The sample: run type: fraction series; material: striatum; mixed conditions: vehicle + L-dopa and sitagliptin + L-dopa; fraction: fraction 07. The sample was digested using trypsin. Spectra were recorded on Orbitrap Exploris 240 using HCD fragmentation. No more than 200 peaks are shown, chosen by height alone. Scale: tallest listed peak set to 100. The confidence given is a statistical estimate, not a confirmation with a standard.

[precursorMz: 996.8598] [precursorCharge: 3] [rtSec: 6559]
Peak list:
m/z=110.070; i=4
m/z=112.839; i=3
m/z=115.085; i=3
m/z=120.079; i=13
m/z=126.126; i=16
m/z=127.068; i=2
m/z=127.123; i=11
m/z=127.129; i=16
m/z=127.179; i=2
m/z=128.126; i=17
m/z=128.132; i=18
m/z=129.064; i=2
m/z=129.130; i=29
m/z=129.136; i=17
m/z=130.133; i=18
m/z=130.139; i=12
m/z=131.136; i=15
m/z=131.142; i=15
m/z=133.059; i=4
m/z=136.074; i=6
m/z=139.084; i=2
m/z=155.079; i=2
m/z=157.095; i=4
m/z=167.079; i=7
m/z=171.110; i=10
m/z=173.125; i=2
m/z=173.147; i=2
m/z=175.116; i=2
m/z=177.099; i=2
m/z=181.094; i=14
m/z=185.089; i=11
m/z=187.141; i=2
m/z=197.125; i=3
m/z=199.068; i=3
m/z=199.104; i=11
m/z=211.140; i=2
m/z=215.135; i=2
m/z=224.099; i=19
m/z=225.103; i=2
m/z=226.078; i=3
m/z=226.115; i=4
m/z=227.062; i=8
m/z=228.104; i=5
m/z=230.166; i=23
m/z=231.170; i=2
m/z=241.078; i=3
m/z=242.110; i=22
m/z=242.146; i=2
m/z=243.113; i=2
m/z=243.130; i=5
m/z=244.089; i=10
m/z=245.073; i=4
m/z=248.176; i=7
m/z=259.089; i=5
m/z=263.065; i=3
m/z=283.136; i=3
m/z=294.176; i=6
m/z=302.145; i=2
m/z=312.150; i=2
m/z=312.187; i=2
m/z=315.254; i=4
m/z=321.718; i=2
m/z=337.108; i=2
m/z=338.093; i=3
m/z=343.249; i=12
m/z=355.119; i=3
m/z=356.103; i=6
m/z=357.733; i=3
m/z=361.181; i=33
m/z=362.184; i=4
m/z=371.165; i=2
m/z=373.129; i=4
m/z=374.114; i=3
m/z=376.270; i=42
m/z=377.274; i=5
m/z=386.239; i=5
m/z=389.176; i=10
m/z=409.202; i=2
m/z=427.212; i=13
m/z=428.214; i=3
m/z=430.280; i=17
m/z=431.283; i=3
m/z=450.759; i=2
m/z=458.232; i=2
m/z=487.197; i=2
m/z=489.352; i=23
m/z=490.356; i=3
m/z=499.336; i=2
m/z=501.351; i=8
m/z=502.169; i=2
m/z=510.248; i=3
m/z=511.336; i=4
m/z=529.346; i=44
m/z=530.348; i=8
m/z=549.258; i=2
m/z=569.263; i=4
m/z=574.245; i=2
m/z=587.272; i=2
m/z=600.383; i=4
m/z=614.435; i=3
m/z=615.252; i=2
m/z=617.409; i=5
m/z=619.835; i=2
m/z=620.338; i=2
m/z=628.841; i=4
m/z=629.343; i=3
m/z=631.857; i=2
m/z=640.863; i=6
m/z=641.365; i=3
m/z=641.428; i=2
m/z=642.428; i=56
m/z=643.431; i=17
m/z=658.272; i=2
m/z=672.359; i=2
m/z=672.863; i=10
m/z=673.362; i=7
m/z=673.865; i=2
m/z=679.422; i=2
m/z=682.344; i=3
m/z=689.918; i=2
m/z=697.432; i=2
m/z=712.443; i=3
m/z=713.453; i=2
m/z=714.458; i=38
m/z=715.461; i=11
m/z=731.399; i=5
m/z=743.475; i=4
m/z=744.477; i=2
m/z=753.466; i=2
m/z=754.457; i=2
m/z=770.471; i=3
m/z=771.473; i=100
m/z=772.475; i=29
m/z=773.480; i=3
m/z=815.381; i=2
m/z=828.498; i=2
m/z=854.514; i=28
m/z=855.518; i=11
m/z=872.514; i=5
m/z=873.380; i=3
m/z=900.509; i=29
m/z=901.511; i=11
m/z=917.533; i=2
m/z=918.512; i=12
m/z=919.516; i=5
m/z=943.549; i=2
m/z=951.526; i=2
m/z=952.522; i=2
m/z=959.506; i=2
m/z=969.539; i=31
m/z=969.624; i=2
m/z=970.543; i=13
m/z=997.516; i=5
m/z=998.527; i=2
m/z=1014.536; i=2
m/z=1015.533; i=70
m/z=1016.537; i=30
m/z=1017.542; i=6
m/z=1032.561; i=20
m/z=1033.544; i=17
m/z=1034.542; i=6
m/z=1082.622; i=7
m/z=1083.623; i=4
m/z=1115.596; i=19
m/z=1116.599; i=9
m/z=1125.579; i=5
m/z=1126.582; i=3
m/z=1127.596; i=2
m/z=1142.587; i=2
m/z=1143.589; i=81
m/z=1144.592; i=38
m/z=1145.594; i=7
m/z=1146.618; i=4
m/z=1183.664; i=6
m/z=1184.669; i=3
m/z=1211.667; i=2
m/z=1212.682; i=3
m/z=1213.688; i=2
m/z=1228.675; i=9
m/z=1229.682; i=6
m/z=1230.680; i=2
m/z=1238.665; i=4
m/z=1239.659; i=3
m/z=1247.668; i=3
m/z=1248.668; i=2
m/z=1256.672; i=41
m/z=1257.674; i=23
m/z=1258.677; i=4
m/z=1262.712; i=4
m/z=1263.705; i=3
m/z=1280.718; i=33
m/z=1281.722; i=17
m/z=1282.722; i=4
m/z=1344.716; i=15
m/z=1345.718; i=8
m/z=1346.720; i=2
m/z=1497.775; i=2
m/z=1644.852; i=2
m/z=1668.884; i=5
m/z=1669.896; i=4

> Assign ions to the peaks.
376.27 = y1; 489.35 = y2; 617.41 = y3; 714.46 = y4; 357.73 = y4²⁺; 386.24 = y5²⁺; 918.51 = y6; 1033.54 = y7; 1146.62 = y8; 1247.67 = y9; 1344.72 = y10; 672.86 = y10²⁺; 343.25 = b1; 430.28 = b2; 529.35 = b3; 642.43 = b4; 771.47 = b5; 900.51 = b6; 1015.53 = b7; 1143.59 = b8; 1256.67 = b9; 1497.78 = b12; 1644.85 = b13; 600.38 = y3-NH3; 697.43 = y4-NH3; 754.46 = y5-NH3; 854.51 = y6-CH4SO; 969.54 = y7-CH4SO; 1082.62 = y8-CH4SO; 1183.66 = y9-CH4SO; 1280.72 = y10-CH4SO; 640.86 = y10-CH4SO²⁺; 1668.88 = y14-CH4SO; 511.34 = b3-H2O; 1125.58 = b8-H2O; 1238.67 = b9-H2O; 315.25 = a1; 501.35 = a3; 614.44 = a4; 743.48 = a5; 872.51 = a6; 1115.60 = a8; 1228.68 = a9; 155.08 = int. GP; 157.10 = int. PS-CO; 167.08 = int. PS-H2O; 171.11 = int. PT-CO; 181.09 = int. PT-H2O; 185.09 = int. PS; 187.14 = int. TI-CO; 197.13 = int. TI-H2O; 199.10 = int. PT; 211.14 = int. LP; 215.14 = int. TI; 224.10 = int. PSG-H2O; 226.12 = int. PQ; 227.06 = int. ED-H2O; 241.08 = int. EE-H2O; 242.11 = int. PSG; 242.15 = int. QL; 243.13 = int. LE; 244.09 = int. DQ; 245.07 = int. ED; 259.09 = int. EE; 263.07 = int. DM[Oxidation]; 283.14 = int. GPQ; 294.18 = int. PTI-H2O; 302.15 = int. GFP; 312.19 = int. PTI; 355.12 = int. EDQ-H2O; 356.10 = int. EED-H2O; 373.13 = int. EDQ; 374.11 = int. EED; 389.18 = int. PSGF; 427.21 = int. PTID; 487.20 = int. LEED; 502.17 = int. EEDQ; 574.25 = int. PTIDM[Oxidation]; 587.27 = int. PSGFPT; 120.08 = immonium F; 230.17 = intact tag; 126.13 = reporter ion; 127.12 = reporter ion; 127.13 = reporter ion; 128.13 = reporter ion; 128.13 = reporter ion; 129.13 = reporter ion; 129.14 = reporter ion; 130.13 = reporter ion; 130.14 = reporter ion; 131.14 = reporter ion; 131.14 = reporter ion; 225.10 = int. PSG-H2O+i; 231.17 = intact tag+i; 243.11 = int. PSG+i; 377.27 = y1+i; 428.21 = int. PTID+i; 431.28 = b2+i; 490.36 = y2+i; 530.35 = b3+i; 641.37 = y10-CH4SO²⁺+i; 643.43 = b4+i; 673.36 = y10²⁺+i; 673.87 = y10²⁺+2i; 715.46 = y4+i; 744.48 = a5+i; 772.48 = b5+i; 773.48 = b5+2i; 855.52 = y6-CH4SO+i; 901.51 = b6+i; 919.52 = y6+i; 970.54 = y7-CH4SO+i; 1016.54 = b7+i; 1017.54 = b7+2i; 1034.54 = y7+i; 1083.62 = y8-CH4SO+i; 1116.60 = a8+i; 1126.58 = b8-H2O+i; 1144.59 = b8+i; 1145.59 = b8+2i; 1184.67 = y9-CH4SO+i; 1229.68 = a9+i; 1230.68 = a9+2i; 1239.66 = b9-H2O+i; 1248.67 = y9+i; 1257.67 = b9+i; 1258.68 = b9+2i; 1281.72 = y10-CH4SO+i; 1282.72 = y10-CH4SO+2i; 1345.72 = y10+i; 1346.72 = y10+2i; 1669.90 = y14-CH4SO+i

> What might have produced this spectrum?
[TMT6plex]-LSVLEEDQLPSGFPTIDM[Oxidation]GPQLK[TMT6plex] - 99%

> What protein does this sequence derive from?
Receptor-type tyrosine-protein phosphatase F (Ptprf, A2A8L5), residues 122 to 144.